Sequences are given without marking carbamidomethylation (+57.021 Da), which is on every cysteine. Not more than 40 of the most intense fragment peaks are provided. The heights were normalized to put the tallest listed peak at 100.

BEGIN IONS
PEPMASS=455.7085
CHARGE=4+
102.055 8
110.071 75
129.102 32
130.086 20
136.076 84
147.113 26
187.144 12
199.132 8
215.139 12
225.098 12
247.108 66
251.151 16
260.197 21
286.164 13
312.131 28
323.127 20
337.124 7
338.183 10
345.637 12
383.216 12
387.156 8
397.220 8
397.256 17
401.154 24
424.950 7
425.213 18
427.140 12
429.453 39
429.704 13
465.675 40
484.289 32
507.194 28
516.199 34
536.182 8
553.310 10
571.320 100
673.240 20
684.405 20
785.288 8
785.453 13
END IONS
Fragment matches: none made
Proposed peptides: none found

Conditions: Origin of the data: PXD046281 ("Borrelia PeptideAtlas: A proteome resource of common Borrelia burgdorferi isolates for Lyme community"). Sample species: Borreliella burgdorferi. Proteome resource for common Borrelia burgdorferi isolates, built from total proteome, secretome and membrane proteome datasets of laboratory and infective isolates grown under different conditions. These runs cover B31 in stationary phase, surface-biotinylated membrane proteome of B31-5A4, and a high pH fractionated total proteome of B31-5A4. Experimental condition: run type: fraction series; strain: B31-5A4; extract: total proteome, high pH reversed-phase fractionation; fraction: fraction 1.